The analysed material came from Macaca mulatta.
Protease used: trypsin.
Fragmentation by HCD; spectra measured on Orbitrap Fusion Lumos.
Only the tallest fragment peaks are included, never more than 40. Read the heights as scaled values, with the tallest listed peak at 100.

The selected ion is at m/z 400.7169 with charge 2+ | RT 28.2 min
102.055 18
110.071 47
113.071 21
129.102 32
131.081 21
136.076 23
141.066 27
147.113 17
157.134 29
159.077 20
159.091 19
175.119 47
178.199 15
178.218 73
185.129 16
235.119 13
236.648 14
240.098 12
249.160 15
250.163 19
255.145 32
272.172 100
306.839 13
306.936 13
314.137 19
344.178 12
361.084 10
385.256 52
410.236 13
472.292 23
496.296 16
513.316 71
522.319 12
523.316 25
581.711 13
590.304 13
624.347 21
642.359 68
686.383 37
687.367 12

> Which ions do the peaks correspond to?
{"175.119": "y1 +R", "272.172": "y2 +P", "385.256": "y3 +L", "513.316": "y4 +Q", "642.359": "y5 +E", "159.077": "b2 +GT", "255.145": "y2-17", "624.347": "y5-18", "141.066": "b2-18", "131.081": "a2", "102.055": "immonium E"}

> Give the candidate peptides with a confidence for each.
GTEQLPR (prob. 0.99)